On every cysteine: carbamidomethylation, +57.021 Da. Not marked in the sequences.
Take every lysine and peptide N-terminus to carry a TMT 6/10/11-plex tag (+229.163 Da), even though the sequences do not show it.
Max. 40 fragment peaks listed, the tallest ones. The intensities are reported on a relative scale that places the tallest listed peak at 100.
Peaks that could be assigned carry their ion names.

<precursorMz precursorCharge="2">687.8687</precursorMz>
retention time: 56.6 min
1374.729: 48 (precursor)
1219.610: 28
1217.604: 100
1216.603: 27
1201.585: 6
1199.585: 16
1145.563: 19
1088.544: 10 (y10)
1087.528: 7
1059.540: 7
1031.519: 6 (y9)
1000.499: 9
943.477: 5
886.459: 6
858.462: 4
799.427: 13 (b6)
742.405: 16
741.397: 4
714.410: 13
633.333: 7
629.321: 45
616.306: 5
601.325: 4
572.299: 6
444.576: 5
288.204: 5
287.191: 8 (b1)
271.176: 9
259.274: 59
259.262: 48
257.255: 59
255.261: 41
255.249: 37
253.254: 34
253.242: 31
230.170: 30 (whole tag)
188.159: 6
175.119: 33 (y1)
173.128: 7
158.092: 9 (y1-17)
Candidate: GGGNQRGGRMR, highly likely
Modifications: only the fixed ones
Calculated monoisotopic mass: 1373.7261 Da
Error: -2.4 ppm
Share of listed intensity explained: 19%
Bond coverage: 4 of 10
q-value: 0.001
Organism: Mytilus galloprovincialis
Neutral mass: 1373.723 Da

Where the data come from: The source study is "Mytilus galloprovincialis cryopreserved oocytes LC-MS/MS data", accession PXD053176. Sample origin: Mytilus galloprovincialis. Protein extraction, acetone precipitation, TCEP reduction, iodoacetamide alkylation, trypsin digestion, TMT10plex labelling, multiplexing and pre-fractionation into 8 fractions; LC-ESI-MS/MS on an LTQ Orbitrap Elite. Cleaved with trypsin. The mass spectrometer used for acquisition was LTQ Orbitrap Elite.